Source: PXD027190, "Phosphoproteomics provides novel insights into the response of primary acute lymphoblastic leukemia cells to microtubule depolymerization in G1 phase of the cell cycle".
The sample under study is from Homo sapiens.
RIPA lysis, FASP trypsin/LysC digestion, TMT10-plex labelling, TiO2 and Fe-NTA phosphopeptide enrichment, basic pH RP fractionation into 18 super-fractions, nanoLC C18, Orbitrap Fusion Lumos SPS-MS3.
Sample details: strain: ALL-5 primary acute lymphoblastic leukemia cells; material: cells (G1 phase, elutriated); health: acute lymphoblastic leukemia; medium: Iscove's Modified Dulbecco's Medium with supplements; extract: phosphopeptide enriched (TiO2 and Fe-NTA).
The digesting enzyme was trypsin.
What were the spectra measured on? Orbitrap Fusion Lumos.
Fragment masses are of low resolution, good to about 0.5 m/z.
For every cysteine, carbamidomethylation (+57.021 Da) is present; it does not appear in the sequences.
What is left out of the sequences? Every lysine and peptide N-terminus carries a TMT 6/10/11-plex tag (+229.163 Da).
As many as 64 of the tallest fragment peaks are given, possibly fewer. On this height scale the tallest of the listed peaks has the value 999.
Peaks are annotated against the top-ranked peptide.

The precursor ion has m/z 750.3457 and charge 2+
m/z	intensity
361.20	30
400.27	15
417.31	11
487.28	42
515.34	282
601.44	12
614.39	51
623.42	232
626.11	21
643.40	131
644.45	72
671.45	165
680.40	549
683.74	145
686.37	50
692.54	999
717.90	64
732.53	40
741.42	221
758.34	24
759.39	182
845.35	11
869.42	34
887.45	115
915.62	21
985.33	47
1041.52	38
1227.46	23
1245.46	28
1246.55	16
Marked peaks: 361.20 -> y2 +WR | 985.33 -> y7 | 400.27 -> b2 +GL | 515.34 -> b3 +D | 759.39 -> b5 +ED | 915.62 -> b6 +R | 643.40 -> y5-98 | 758.34 -> y6-98 | 887.45 -> y7-98 | 1041.52 -> b8-98 | 1227.46 -> b9-98 | 614.39 -> b9-98^2
Best hit: GLDEDRGS(+79.97)WR
Match confidence: confident
Modifications: phosphorylation on S8 | Precursor mass error: -0.0 ppm | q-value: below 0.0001 | From protein: Eukaryotic translation initiation factor 3 subunit A (EIF3A, Q14152) | Taxon: Homo sapiens | Stretches of unproven order: G1-L2, E4-D5, G7-S8, W9-R10